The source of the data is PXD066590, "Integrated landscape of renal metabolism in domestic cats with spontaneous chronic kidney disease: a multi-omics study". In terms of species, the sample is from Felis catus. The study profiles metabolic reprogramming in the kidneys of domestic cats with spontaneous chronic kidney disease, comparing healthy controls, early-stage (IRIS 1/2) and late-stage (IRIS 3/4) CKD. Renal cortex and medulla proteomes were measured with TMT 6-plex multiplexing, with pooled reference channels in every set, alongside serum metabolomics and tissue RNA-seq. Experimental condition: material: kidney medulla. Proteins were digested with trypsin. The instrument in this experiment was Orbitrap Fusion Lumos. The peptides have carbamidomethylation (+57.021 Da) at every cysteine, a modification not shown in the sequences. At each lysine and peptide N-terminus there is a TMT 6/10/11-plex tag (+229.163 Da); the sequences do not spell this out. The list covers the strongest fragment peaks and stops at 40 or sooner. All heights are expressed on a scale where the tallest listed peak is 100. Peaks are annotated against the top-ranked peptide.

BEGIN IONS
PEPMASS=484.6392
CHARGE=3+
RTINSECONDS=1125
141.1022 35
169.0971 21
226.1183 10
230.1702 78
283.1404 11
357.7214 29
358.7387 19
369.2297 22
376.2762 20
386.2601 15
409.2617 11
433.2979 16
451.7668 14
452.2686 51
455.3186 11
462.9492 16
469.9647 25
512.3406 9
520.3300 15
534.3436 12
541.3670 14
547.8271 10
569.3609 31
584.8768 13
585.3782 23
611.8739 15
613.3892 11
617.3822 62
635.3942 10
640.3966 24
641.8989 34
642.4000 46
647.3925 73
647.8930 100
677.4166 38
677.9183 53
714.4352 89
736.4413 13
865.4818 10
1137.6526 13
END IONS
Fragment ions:
mz,ion
230.1702,whole tag
617.3822,y4-H2O
376.2762,y1
358.7387,b2^2+
736.4413,y5
534.3436,y3
409.2617,b3^2+
865.4818,y6
635.3942,y4
Peptide matches:
  KETTGTK (0.90)
Modifications: only the fixed ones | Theoretical neutral mass: 1450.8964 Da | Explained intensity: 21% | Bonds covered: 5 of 6 | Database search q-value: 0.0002 | Protein's organism: Felis catus